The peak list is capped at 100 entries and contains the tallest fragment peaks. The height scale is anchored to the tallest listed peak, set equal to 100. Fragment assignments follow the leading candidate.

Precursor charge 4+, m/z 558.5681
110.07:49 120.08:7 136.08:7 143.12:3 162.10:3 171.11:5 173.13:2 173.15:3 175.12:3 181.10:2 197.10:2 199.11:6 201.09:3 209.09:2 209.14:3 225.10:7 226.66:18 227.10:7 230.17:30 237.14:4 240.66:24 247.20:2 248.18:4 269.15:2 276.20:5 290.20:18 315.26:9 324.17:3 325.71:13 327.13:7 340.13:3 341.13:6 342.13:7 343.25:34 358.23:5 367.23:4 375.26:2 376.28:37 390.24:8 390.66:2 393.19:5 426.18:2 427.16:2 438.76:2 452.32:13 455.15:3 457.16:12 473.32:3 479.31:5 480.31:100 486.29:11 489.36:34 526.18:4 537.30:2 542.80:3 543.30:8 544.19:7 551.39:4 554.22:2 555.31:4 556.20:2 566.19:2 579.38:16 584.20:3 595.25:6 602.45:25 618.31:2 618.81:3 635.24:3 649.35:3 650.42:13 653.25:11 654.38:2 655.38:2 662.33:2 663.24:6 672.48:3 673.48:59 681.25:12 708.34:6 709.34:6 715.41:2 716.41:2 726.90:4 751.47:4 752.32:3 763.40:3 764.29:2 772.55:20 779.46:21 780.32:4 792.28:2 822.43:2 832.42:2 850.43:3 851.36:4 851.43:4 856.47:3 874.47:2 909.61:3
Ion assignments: {"376.28": "y(1)+", "489.36": "y(2)+", "602.45": "y(3)+", "673.48": "y(4)+", "772.55": "y(5)+", "909.61": "y(6)+", "726.90": "y(11)++", "343.25": "b(1)+", "480.31": "b(2)+", "240.66": "b(2)++", "579.38": "b(3)+", "290.20": "b(3)++", "650.42": "b(4)+", "325.71": "b(4)++", "779.46": "b(5)+", "390.24": "b(5)++", "438.76": "b(6)++", "618.31": "b(9)++", "315.26": "a(1)+", "452.32": "a(2)+", "551.39": "a(3)+", "751.47": "a(5)+", "143.12": "int. VA-CO", "171.11": "int. VA", "197.10": "int. SH-CO", "199.11": "int. Q[Deamidated]P-CO", "201.09": "int. AQ[Deamidated]", "209.14": "int. HV-CO", "225.10": "int. SH", "227.10": "int. Q[Deamidated]P", "237.14": "int. HV", "324.17": "int. SHV", "340.13": "int. DSH", "342.13": "int. PEN[Deamidated]", "455.15": "int. N[Deamidated]DSH", "457.16": "int. PEN[Deamidated]D", "544.19": "int. PEN[Deamidated]DS", "681.25": "int. PEN[Deamidated]DSH", "110.07": "imm. H", "230.17": "intact tag", "618.81": "b(9)++ isotope"}
Ranked matches: {"[TMT6plex]-LHVAQ[Deamidated]PEN[Deamidated]DSHVALLK[TMT6plex]": "99%"}
Calculated mass: 2230.2363 Da | Error: +3.1 ppm | Share of listed intensity explained: 73% | Backbone bonds with an ion: 13 of 15 | Source protein: GPI inositol-deacylase (Pgap1, Q3UUQ7) | Residues: 551-566 | Taxon: Mus musculus

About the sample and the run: Taxonomy: Mus musculus. Conditions of this sample: strain: C57BL/6J; material: pancreatic islets.